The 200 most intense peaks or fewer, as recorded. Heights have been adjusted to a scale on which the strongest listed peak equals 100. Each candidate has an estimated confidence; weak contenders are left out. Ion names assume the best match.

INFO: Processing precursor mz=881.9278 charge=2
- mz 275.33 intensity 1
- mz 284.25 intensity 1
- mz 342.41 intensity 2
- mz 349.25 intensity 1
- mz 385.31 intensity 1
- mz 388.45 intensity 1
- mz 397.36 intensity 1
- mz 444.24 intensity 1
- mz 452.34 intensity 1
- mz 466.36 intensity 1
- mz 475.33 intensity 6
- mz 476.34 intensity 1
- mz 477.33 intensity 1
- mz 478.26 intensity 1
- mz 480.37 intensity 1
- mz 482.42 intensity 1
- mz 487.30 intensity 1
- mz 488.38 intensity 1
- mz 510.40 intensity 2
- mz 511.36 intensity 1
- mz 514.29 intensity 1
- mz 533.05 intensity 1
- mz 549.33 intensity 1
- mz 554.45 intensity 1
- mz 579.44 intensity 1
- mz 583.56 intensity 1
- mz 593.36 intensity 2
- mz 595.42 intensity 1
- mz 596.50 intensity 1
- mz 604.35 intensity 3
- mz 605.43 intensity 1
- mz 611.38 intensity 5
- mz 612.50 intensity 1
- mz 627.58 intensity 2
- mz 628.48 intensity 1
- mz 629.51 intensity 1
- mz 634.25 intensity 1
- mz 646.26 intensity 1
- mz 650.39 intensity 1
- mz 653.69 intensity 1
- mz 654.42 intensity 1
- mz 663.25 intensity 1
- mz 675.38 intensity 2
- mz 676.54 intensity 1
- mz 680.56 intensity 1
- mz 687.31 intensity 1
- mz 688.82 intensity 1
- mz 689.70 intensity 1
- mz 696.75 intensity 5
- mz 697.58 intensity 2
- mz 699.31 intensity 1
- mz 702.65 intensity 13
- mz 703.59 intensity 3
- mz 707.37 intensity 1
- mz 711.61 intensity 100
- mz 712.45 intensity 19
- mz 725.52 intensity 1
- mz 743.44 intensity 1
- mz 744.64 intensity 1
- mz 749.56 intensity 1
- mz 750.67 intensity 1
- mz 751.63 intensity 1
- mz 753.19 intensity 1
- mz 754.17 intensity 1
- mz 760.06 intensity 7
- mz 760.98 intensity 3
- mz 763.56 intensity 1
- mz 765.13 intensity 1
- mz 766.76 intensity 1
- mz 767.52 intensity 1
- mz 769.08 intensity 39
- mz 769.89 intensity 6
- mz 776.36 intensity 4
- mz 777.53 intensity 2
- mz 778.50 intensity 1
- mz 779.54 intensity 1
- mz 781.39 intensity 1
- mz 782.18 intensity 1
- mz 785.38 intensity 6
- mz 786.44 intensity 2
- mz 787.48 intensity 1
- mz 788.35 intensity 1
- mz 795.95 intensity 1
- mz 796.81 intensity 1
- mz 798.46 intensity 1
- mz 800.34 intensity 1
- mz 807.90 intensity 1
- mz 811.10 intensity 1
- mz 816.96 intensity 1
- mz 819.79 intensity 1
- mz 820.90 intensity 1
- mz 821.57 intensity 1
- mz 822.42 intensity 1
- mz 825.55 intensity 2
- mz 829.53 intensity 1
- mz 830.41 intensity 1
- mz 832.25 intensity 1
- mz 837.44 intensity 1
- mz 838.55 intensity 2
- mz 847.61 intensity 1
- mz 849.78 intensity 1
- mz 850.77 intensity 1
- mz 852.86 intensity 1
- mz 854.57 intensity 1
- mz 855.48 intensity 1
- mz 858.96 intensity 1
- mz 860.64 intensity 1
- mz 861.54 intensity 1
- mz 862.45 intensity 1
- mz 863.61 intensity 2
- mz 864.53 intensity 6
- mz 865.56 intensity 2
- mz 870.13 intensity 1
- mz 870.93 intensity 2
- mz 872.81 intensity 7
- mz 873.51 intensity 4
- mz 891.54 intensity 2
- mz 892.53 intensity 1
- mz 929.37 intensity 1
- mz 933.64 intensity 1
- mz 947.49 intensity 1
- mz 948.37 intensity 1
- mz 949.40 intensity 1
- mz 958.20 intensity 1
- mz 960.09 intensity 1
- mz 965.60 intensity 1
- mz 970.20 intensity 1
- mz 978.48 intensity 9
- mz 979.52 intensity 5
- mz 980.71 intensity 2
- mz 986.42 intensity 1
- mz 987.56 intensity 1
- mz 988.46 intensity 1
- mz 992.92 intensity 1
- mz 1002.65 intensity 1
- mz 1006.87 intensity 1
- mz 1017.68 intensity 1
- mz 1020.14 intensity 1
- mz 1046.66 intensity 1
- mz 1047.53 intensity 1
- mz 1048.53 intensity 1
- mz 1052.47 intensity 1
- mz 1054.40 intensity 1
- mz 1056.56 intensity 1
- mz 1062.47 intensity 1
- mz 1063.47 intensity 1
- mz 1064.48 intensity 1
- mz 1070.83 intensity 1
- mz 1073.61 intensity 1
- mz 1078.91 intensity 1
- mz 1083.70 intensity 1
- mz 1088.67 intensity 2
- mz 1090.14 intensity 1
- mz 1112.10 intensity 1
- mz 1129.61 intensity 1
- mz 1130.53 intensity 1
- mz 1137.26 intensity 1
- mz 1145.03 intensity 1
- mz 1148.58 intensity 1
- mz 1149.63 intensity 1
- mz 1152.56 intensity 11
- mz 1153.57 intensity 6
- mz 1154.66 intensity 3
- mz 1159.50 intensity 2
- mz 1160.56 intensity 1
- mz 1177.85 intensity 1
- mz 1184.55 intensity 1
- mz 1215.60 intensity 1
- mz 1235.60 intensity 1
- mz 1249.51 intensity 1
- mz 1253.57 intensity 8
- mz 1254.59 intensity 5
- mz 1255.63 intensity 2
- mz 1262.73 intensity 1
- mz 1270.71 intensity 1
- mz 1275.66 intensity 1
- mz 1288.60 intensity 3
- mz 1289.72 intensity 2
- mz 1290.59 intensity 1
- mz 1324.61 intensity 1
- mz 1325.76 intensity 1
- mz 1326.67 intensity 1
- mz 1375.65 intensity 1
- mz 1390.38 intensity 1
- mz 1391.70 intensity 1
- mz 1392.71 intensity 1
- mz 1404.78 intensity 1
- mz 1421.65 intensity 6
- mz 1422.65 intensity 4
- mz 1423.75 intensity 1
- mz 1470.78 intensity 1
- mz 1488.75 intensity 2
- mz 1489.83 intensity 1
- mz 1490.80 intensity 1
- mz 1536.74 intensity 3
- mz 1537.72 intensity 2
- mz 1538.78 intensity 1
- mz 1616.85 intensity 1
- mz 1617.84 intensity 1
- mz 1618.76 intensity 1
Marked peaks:
y(4) 475.33
y(4) isotope 476.34
y(5) 604.35
y(5) isotope 605.43
b(6) 611.38
b(6) isotope 612.50
y(6) 675.38
y(6) isotope 676.54
y(13)-H2O^2 702.65
y(13)^2 711.61
y(14)^2 769.08
y(7) 776.36
y(7) isotope 777.53
b(7) 785.38
b(7) isotope 786.44
y(15)^2 825.55
y(8) 891.54
y(8) isotope 892.53
y(9) 978.48
y(9) isotope 979.52
y(10) 1152.56
y(10) isotope 1153.57
y(11) 1253.57
y(11) isotope 1254.59
b(12) 1288.60
b(12) isotope 1289.72
y(13) 1421.65
y(13) isotope 1422.65
b(14) 1488.75
b(14) isotope 1489.83
y(14) 1536.74
y(14) isotope 1537.72
Plausible peptides: {"ILDPATC(pam)SDTAESLQK": "good"}
Modifications: propionamide on C7
Chemical formula: C73H123N19O29S
Mass error: -2.5 ppm
Intensity explained: 59%
Backbone bonds with an ion: 12 of 15
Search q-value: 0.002
Observed mass: 1761.841 Da
Residues whose order the peaks leave open: P4-A5, S13-L14, Q15-K16

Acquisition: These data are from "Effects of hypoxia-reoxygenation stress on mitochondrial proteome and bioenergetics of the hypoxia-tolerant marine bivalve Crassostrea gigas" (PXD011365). Sample organism: Magallana gigas. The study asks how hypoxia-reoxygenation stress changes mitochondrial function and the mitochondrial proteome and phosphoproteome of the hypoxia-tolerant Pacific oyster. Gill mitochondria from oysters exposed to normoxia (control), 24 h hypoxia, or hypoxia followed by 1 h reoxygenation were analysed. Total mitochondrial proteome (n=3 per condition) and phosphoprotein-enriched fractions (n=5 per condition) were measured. Sample conditions: material: gill mitochondria; extract: phosphoprotein-enriched mitochondrial proteins. Digestion: trypsin. The spectra were recorded with CID fragmentation. Fragment tolerance: 0.5 m/z.